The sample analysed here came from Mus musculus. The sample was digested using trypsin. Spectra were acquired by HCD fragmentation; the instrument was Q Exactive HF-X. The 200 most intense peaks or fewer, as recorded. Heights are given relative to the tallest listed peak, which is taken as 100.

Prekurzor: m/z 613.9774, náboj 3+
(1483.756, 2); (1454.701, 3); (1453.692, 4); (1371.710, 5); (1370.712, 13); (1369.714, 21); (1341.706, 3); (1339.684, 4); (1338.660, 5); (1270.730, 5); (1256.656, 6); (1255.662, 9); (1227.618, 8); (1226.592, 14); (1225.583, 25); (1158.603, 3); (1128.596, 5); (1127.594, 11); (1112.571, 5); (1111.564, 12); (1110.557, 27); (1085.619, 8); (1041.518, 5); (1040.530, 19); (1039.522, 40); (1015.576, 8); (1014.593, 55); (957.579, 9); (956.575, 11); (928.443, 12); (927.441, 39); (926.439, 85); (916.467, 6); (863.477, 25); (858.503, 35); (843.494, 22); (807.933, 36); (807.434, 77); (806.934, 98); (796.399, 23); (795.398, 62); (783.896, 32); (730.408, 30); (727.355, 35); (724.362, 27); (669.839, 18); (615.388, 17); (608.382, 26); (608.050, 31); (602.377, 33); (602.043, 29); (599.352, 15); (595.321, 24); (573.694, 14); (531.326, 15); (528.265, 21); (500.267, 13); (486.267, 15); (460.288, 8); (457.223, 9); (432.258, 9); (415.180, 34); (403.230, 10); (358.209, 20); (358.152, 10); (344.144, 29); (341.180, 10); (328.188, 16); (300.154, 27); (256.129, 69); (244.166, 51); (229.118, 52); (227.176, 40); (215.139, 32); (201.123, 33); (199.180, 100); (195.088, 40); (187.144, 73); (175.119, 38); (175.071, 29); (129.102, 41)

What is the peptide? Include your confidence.
SSVLDLDALMAEYKER
How sure: confident, 99%
Other candidates: none close

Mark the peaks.
175.071 -> b2, 175.119 -> y1, 256.129 -> b3-H2O, 300.154 -> int LDA, 328.188 -> int VLD, 344.144 -> int DLD, 415.180 -> int DLDA, 432.258 -> y3, 595.321 -> y4, 669.839 -> y11 2+, 724.362 -> y5, 727.355 -> y12 2+, 783.896 -> y13 2+, 795.398 -> y6, 796.399 -> y6 isotope, 926.439 -> y7, 927.441 -> y7 isotope, 928.443 -> y7 2nd isotope, 1039.522 -> y8, 1040.530 -> y8 isotope, 1110.557 -> y9, 1111.564 -> y9 isotope, 1112.571 -> y9 2nd isotope, 1225.583 -> y10, 1226.592 -> y10 isotope, 1338.660 -> y11, 1453.692 -> y12, 1454.701 -> y12 isotope
Probably co-isolated: TLGVDLVALATR/2 at m/z 614.87, with 215.139 -> b2, 460.288 -> y4, 531.326 -> y5, 858.503 -> y8, 1014.593 -> y10